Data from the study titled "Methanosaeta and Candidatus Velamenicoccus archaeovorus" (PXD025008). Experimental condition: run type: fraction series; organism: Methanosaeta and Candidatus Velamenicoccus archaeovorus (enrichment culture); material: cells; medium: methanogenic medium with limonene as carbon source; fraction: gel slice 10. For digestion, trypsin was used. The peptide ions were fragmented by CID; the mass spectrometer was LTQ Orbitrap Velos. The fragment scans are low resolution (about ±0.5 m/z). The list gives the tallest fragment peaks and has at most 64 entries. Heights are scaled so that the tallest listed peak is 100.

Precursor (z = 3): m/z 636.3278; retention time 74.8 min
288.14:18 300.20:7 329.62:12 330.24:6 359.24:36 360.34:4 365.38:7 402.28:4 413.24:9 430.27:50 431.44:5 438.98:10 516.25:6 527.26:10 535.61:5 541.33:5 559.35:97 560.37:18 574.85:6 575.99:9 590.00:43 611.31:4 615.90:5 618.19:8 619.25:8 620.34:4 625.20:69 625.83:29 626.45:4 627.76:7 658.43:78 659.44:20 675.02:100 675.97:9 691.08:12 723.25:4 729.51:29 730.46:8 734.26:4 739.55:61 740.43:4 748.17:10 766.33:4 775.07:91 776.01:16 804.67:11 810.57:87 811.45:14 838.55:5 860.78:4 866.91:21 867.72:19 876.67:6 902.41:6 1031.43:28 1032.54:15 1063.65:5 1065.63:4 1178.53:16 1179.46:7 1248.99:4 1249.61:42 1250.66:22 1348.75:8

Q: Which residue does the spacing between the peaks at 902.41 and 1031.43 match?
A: The spacing comes out at 129.02. That corresponds to glutamate (E), residue mass 129.04.

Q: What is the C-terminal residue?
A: R = arginine.

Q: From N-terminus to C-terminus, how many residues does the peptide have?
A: Residues: 16.

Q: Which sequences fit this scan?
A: WIINPYDEFAVEAALR
Chance of being right: 0.99

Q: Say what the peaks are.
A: 288.14 (y2), 359.24 (y3), 430.27 (y4), 559.35 (y5), 658.43 (y6), 329.62 (y6^2), 729.51 (y7), 365.38 (y7^2), 438.98 (y8^2), 691.08 (y12^2), 748.17 (y13^2), 804.67 (y14^2), 300.20 (b2), 413.24 (b3), 527.26 (b4), 902.41 (b7), 1031.43 (b8), 516.25 (b8^2), 1178.53 (b9), 590.00 (b9^2), 1249.61 (b10), 625.20 (b10^2), 1348.75 (b11), 675.02 (b11^2), 739.55 (b12^2), 775.07 (b13^2), 810.57 (b14^2), 866.91 (b15^2), 541.33 (y5-18), 360.34 (y3 isotope), 431.44 (y4 isotope), 560.37 (y5 isotope), 659.44 (y6 isotope), 730.46 (y7 isotope), 1032.54 (b8 isotope), 1179.46 (b9 isotope), 1250.66 (b10 isotope)

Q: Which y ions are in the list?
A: y2, y3, y4, y5, y6, y7, y8, y12, y13 and y14.

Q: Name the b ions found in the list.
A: b2, b3, b4, b7, b8, b9, b10, b11, b12, b13, b14 and b15.

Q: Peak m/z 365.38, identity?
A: It is y7^2 at m/z 365.38: the last 7 residues (AVEAALR), charge 2+.

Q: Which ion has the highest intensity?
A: m/z: 675.02 | Ion: b11^2 | Description: the first 11 residues (WIINPYDEFAV), charge 2+